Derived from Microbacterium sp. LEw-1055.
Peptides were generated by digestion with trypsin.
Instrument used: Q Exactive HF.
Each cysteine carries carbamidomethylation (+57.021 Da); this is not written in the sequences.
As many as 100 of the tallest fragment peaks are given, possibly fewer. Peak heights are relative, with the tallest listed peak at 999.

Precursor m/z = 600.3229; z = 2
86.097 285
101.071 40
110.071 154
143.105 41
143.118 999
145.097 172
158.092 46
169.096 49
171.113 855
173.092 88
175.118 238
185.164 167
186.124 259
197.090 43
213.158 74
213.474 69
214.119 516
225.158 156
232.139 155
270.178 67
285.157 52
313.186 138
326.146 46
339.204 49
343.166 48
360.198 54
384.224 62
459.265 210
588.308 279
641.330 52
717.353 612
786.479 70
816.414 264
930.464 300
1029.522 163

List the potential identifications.
AVVNVEEVQGR
Certainty: secure
Other candidates: nothing close

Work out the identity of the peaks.
143.118 is a2+, 171.113 is b2+, 717.353 is y6+, 214.119 is internal VN, 930.464 is y8+, 588.308 is y5+, 816.414 is y7+, 186.124 is internal VN-CO, 175.118 is y1+, 459.265 is y4+, 1029.522 is y9+, 232.139 is y2+, 313.186 is internal VVN, 270.178 is b3+, 384.224 is b4+, 360.198 is y3+, 285.157 is internal VQG, 343.166 is y3-NH3+, 158.092 is y1-NH3+, 101.071 is imm. Q

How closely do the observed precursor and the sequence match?
The theoretical value, m/z 600.3226, yields a relative error of +0.5 ppm.

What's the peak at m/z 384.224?
m/z 384.224 is labelled b4+, which refers to the first 4 residues (AVVN), charge 1+.